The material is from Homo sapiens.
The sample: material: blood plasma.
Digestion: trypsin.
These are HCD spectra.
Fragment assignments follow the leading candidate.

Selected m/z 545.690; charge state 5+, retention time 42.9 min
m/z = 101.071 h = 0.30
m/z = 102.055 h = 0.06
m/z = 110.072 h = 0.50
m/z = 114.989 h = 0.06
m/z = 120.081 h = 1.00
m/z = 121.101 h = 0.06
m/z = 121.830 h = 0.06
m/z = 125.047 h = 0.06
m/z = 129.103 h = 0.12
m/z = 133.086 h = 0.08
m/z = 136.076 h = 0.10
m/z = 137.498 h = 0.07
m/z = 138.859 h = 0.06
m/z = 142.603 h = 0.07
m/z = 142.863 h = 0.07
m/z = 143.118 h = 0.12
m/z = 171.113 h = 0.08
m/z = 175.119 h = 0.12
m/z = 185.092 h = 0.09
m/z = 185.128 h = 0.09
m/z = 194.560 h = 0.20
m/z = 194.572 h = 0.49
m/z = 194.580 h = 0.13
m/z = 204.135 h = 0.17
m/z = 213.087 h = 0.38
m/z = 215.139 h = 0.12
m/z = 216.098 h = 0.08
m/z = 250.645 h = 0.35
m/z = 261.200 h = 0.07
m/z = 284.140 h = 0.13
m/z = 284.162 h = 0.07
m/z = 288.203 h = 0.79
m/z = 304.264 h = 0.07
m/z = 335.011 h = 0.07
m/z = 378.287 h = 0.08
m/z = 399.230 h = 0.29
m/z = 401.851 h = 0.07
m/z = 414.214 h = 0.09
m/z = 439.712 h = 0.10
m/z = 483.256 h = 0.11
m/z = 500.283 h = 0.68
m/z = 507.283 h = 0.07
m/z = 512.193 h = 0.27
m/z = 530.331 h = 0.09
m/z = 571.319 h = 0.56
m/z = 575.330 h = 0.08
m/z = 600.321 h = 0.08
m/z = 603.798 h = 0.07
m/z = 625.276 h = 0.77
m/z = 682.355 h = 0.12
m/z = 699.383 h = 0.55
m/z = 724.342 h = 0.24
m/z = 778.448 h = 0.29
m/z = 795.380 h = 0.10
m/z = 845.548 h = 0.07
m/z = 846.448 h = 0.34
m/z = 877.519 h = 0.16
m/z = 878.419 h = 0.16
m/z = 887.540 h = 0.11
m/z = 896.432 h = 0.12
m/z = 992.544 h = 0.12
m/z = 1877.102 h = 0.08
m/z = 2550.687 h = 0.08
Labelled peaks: 175.12 y1 +R; 288.20 y2 +L; 500.28 y4 +PD; 250.65 y4²⁺; 571.32 y5 +A; 699.38 y6 +Q; 846.45 y7 +F; 512.19 b4; 625.28 b5 +L; 724.34 b6 +V; 795.38 b7 +A; 896.43 b8 +T; 483.26 y4-NH3; 682.36 y6-NH3; 878.42 b8-H2O; 439.71 b8-H2O²⁺; 603.80 b11-H2O²⁺; 143.12 int. VA-CO; 171.11 int. VA; 185.09 int. PD-CO; 213.09 int. PD; 215.14 int. TL; 216.10 int. SQ; 101.07 imm(Q); 102.06 imm(E); 110.07 imm(H); 120.08 imm(F)
Ranked matches:
  HQMDLVATLSQLGLQELFQAPDLR with an M+1 precursor (85%)
Chemical formula: C120H195N33O37S; Calculated mass: 2722.4112 Da; Backbone bonds with an ion: 11 of 23; Protein: Alpha-2-antiplasmin (SERPINF2, P08697); Species: Homo sapiens; Residues the ladder does not order: H1-D4, L9-L17, P21-D22